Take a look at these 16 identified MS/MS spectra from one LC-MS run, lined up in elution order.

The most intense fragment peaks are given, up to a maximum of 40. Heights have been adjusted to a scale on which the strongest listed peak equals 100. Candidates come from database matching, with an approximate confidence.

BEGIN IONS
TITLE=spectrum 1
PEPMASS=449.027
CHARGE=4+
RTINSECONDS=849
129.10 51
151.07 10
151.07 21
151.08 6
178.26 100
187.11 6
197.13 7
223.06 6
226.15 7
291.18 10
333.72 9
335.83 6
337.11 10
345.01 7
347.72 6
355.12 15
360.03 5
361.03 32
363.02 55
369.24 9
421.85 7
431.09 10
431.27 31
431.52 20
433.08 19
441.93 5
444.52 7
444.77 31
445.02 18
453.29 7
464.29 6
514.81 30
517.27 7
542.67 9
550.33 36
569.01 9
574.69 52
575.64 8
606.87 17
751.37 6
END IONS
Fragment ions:
y2: 187.11
b5++: 291.18
b6++: 347.72
y16++++: 431.27
y16++++ isotope: 431.52
p-H2O++++: 444.52
p-NH3++++: 444.77
p-NH3++++ isotope: 445.02
b4: 453.29
y9++: 464.29
y10++: 514.81
y11++: 550.33
y16+++: 574.69
y12++: 606.87
Potential peptides: {"APRKQLATKVARKSAPA": "90%"}

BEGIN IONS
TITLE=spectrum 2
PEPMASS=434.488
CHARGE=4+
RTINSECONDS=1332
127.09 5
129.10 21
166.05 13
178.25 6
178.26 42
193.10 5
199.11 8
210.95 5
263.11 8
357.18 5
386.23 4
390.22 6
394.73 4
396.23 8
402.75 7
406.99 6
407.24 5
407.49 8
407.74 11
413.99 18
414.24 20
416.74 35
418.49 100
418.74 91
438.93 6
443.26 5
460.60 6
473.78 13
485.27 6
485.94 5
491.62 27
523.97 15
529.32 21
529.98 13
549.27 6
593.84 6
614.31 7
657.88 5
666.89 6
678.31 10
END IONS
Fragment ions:
y1: 166.05
a2: 193.10
y2-CH4SO: 199.11
y2: 263.11
y4-CH4SO: 357.18
b10+++: 396.23
b7-H2O++: 407.74
b7++: 416.74
p-CH4SO++++: 418.49
p-CH4SO++++ isotope: 418.74
b11+++: 438.93
y5-CH4SO: 485.27
b13+++: 491.62
b14+++: 523.97
b9++: 529.32
y5: 549.27
b10++: 593.84
y6-CH4SO: 614.31
b11++: 657.88
y6: 678.31
Potential peptides: {"GYRVRVTPKEKTGPM(+15.99)": "90%"}

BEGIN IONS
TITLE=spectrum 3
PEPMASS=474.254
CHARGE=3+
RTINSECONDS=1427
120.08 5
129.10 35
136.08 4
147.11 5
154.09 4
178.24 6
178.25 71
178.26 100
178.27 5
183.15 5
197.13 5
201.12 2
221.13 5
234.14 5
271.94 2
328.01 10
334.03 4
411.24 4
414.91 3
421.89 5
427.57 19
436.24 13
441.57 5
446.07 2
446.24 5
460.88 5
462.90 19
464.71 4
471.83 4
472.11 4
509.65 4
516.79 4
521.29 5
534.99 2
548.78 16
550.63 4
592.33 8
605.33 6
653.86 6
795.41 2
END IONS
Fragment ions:
y1-H2O: 129.10
y1: 147.11
y2: 234.14
y8++: 411.24
y12+++: 436.24
y10-CH4SO++: 516.79
y5: 521.29
y10++: 548.78
y6: 592.33
y11++: 605.33
y12++: 653.86
Potential peptides: {"NPIM(+15.99)QTKASSISK": "90%"}

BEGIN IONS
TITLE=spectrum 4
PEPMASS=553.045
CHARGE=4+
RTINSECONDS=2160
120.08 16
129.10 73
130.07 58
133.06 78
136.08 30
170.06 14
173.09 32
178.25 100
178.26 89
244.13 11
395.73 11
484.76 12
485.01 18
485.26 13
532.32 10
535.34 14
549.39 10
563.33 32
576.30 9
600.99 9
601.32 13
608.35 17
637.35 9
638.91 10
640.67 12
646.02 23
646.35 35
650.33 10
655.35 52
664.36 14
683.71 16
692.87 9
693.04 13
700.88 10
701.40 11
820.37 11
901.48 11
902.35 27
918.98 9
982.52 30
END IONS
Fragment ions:
imm F: 120.08
b2++: 129.10
y1: 133.06
imm Y: 136.08
b7++: 395.73
b15+++: 600.99
b15+++ isotope: 601.32
b16+++: 655.35
b17+++: 693.04
b16++: 982.52
Potential peptides: {"KKNGAYKVETKKYDFYIN": "90%"}

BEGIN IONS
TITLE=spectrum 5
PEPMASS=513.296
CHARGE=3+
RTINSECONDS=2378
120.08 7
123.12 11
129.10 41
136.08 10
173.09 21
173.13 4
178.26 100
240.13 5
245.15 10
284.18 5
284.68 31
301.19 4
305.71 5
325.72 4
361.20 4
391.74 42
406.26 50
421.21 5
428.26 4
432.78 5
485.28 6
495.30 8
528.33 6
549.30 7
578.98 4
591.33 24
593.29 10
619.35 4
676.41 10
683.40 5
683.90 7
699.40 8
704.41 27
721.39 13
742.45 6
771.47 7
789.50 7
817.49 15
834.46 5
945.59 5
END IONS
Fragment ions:
imm Y: 136.08
y2: 173.09
y3: 301.19
y6++: 361.20
internal-KYE: 421.21
b4: 428.26
internal-KYEK: 549.30
b5: 591.33
y5: 593.29
b10++: 619.35
a6: 676.41
b11++: 683.40
b11++ isotope: 683.90
b6: 704.41
y6: 721.39
a7: 789.50
b7: 817.49
y7: 834.46
b8: 945.59
Potential peptides: {"RITGYIIKYEKPG": "99%"}

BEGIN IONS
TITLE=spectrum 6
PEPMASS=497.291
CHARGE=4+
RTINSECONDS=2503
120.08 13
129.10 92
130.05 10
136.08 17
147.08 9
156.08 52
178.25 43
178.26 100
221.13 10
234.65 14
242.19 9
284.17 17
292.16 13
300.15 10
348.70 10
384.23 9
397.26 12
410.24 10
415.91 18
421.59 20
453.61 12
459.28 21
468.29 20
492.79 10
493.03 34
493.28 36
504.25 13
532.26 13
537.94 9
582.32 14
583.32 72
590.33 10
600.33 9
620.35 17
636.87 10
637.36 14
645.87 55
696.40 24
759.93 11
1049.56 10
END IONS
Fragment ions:
imm Y: 136.08
y1: 156.08
y4++: 234.65
b2: 242.19
y2: 284.17
y5++: 292.16
internal-LDA: 300.15
y6++: 348.70
y3: 397.26
b7++: 410.24
y4: 468.29
p-H2O++++: 492.79
p-NH3++++: 493.03
p-NH3++++ isotope: 493.28
y15+++: 582.32
y5: 583.32
b5: 590.33
b11-H2O++: 636.87
b11-NH3++: 637.36
b11++: 645.87
y6: 696.40
b13++: 759.93
Potential peptides: {"KLNAYKTKETLLDAIKH": "99%"}

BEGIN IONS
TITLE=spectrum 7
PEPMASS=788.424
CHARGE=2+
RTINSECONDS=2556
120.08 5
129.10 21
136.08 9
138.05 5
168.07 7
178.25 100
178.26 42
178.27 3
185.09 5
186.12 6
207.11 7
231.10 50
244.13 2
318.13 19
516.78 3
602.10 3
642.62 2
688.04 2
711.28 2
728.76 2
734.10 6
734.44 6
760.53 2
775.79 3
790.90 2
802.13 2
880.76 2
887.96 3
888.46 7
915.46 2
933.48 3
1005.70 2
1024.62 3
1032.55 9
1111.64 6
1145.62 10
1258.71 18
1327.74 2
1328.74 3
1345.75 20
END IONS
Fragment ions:
imm F: 120.08
a2: 207.11
y2: 231.10
y3: 318.13
b10++: 516.78
b9-H2O: 915.46
b9: 933.48
b10: 1032.55
b11: 1145.62
b12: 1258.71
b13-H2O: 1327.74
b13-NH3: 1328.74
b13: 1345.75
Potential peptides: {"SFGKQGEKAVLLSPD": "90%"}

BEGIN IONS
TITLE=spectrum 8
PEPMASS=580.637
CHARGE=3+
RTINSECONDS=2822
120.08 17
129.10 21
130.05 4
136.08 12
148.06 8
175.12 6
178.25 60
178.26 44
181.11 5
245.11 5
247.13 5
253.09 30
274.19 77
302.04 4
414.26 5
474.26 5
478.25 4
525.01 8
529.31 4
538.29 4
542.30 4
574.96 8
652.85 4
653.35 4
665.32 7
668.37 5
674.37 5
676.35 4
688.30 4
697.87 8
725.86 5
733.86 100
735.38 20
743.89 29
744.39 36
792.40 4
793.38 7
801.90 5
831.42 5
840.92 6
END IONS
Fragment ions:
imm F: 120.08
imm Y: 136.08
y1: 175.12
y2: 274.19
b8++: 474.26
b9++: 538.29
p-NH3+++: 574.96
y5: 665.32
b6-NH3: 668.37
b11++: 676.35
b12++: 733.86
y13++: 792.40
y6: 793.38
b7-NH3: 831.42
Potential peptides: {"RPRGFAYVQFEDVR": "90%"}

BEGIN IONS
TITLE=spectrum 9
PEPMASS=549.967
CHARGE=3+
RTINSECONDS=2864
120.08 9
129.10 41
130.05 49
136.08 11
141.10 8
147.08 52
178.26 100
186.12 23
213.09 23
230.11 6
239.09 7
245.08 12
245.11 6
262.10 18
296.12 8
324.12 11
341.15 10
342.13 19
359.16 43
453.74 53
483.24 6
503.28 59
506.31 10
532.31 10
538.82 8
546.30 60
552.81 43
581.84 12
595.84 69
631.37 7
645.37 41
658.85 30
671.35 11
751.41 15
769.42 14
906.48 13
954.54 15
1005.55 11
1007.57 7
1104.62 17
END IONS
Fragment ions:
y1-NH3: 130.05
imm Y: 136.08
y1: 147.08
b2: 186.12
internal-PD: 213.09
y2-NH3: 245.08
y2: 262.10
y3-H2O: 341.15
y3-NH3: 342.13
y3: 359.16
b10++: 546.30
b11++: 595.84
b12++: 645.37
b6: 671.35
b14++: 751.41
b9: 954.54
Potential peptides: {"GKPPQYIAVHVVPDQ": "99%"}

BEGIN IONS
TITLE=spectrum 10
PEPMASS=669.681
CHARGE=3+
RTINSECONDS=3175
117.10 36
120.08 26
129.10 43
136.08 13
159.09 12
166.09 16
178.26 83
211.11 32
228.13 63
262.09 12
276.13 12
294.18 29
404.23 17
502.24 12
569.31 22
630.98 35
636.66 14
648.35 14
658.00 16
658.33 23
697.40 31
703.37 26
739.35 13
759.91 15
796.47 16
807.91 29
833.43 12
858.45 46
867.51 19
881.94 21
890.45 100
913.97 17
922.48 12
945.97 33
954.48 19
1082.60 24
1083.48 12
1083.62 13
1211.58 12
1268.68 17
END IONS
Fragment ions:
imm F: 120.08
imm W: 159.09
y1: 166.09
b2-NH3: 211.11
b2: 228.13
internal-NM(+15.99): 262.09
internal-FQ: 276.13
y2: 294.18
y3-H2O: 404.23
y4: 569.31
y15+++: 636.66
p-CH4SO+++: 648.35
y5: 697.40
y11++: 703.37
b6: 739.35
y12++: 759.91
y6: 796.47
y13++: 833.43
y14-CH4SO++: 858.45
y7: 867.51
y14-NH3++: 881.94
y14++: 890.45
y15-CH4SO++: 922.48
y15-NH3++: 945.97
y15++: 954.48
y9: 1082.60
y10: 1268.68
Potential peptides: {"VQNM(+15.99)LHWSQAVKFQKF": "99%"}

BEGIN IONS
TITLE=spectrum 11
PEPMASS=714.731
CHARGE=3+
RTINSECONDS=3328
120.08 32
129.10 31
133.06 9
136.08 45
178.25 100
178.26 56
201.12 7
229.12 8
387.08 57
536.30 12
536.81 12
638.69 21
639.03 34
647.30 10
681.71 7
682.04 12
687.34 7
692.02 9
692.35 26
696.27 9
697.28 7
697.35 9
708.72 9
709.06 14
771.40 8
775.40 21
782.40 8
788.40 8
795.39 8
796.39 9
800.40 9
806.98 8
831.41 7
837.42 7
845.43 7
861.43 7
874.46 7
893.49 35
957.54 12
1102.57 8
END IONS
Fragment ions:
a2: 201.12
b2: 229.12
y17+++: 638.69
y17+++ isotope: 639.03
y5: 647.30
y18+++: 681.71
y18+++ isotope: 682.04
p-H2O+++: 708.72
p-NH3+++: 709.06
y6: 775.40
y7: 874.46
y16++: 893.49
y17++: 957.54
y9: 1102.57
Potential peptides: {"VEKGTQGKIVDLVKELDRD": "90%"}

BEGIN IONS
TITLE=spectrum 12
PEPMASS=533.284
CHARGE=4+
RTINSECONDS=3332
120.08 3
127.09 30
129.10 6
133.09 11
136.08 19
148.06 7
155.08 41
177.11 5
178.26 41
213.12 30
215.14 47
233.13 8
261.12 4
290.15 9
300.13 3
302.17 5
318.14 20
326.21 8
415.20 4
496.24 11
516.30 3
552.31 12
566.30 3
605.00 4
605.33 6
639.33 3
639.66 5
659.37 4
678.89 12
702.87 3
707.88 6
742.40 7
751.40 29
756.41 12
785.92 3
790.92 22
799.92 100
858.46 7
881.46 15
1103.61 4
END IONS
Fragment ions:
imm F: 120.08
a2: 127.09
imm Y: 136.08
b2: 155.08
y2: 215.14
a3: 290.15
b3-H2O: 300.13
y3: 302.17
b3: 318.14
b4: 415.20
internal-PPSVD: 496.24
y16+++: 605.00
y16+++ isotope: 605.33
b17+++: 639.33
b17+++ isotope: 639.66
y12-H2O++: 707.88
y15++: 858.46
Potential peptides: {"GPYPPSVDWRKKGNFVSPV": "90%"}

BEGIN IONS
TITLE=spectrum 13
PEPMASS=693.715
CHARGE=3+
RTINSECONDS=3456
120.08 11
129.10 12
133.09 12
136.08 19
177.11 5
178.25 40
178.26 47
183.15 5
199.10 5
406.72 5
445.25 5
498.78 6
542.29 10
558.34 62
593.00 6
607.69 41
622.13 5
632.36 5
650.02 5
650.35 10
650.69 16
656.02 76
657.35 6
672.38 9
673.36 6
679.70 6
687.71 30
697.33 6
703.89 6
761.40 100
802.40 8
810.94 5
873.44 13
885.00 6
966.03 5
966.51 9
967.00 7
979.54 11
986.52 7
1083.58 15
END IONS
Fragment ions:
b6++: 406.72
b8++: 498.78
y10++: 542.29
y5: 558.34
y16+++: 607.69
y6: 673.36
p-H2O+++: 687.71
b12++: 703.89
b13++: 761.40
y7: 802.40
b14++: 810.94
y8: 873.44
b8-NH3: 979.54
y9: 986.52
y10: 1083.58
Potential peptides: {"EELRQRLAPLAEDVRGNL": "90%"}

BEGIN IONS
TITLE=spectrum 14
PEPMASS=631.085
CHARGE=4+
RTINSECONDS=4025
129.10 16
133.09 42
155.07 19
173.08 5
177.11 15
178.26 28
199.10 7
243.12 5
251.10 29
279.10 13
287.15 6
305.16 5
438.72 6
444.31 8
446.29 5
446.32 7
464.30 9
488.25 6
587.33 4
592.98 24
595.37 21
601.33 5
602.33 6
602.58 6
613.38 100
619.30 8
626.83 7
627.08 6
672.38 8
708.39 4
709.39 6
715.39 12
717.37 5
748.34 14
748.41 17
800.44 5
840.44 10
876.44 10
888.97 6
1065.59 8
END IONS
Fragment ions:
a2: 251.10
b2: 279.10
y7++: 438.72
y21++++: 602.33
y21++++ isotope: 602.58
y5: 619.30
p-NH3++++: 626.83
p-NH3++++ isotope: 627.08
y18+++: 672.38
y12++: 708.39
y19+++: 715.39
b13++: 717.37
y6: 748.34
y20+++: 748.41
y7: 876.44
Potential peptides: {"DYVEKGTQGKIVDLVKELDRDT": "90%"}

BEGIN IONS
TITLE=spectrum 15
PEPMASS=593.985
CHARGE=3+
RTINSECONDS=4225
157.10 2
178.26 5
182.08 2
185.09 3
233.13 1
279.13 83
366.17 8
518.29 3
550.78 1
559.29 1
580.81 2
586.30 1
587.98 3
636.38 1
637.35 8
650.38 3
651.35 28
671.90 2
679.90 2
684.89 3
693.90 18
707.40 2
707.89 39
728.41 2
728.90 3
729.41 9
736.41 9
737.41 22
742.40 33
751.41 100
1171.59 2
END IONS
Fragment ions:
internal-SP-CO: 157.10
y1: 182.08
internal-SP: 185.09
y2: 279.13
y3: 366.17
b10-NH3++: 550.78
b10++: 559.29
b11-NH3++: 586.30
p-H2O+++: 587.98
b12++: 651.35
b13++: 707.89
b14-H2O++: 742.40
b14++: 751.41
b11-NH3: 1171.59
Potential peptides: {"DSGPRRYTIAALLSPY": "90%"}

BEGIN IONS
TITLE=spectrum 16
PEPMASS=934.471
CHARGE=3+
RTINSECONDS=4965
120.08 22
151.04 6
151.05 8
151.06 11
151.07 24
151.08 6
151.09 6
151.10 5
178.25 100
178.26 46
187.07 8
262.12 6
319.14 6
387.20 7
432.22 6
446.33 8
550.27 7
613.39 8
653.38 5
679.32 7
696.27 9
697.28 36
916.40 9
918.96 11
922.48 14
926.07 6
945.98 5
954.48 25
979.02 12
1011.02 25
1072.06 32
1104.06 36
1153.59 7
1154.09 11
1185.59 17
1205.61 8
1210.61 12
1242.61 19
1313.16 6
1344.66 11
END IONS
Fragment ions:
imm F: 120.08
y2-H2O: 187.07
internal-GFN: 319.14
b4: 432.22
y16++: 918.96
y17-CH4SO++: 922.48
y17++: 954.48
y18-CH4SO++: 979.02
y18++: 1011.02
y19-CH4SO++: 1072.06
y19++: 1104.06
y20-CH4SO++: 1153.59
y20-CH4SO++ isotope: 1154.09
y20++: 1185.59
y10: 1205.61
b21++: 1242.61
y23++: 1344.66
Potential peptides: {"LGFNYWIASSRSVDLQTRIM(+15.99)ELEG": "90%"}

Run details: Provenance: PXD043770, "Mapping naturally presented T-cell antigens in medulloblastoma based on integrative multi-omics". The origin of the sample is Homo sapiens. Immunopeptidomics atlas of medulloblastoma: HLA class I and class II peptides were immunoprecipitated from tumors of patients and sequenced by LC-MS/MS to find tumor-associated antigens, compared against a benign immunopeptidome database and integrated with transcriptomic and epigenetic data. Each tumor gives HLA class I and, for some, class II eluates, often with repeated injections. Was there a digestion step? No, the peptides were measured without protease treatment. Recorded with HCD fragmentation (instrument: Orbitrap Fusion Lumos).